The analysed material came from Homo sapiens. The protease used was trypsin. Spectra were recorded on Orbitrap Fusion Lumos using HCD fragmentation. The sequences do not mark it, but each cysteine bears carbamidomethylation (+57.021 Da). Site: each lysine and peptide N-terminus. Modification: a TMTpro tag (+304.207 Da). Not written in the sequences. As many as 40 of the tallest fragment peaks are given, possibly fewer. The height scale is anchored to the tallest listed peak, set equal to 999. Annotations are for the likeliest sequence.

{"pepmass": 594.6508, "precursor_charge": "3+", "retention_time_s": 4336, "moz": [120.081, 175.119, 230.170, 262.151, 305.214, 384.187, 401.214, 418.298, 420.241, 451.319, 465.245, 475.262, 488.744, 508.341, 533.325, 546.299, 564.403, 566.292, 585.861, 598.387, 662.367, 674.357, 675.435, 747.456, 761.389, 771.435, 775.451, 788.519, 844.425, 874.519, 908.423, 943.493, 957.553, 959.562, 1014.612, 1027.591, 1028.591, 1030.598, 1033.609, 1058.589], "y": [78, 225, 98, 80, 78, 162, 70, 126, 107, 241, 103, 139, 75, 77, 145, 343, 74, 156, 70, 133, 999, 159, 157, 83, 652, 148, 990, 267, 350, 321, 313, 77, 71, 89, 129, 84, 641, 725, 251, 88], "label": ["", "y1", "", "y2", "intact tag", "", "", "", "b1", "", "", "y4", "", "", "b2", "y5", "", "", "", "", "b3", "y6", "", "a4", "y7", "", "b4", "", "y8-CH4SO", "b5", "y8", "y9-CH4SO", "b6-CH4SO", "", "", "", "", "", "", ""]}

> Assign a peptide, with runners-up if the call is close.
DIELVM(+15.99)SQANVSR
Match confidence: 0.99

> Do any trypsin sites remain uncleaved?
Count: 0.

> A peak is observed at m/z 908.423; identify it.
The ion y8 accounts for m/z 908.423: the last 8 residues (MSQANVSR), charge 1+.

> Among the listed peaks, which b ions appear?
b1, b2, b3, b4 and b5.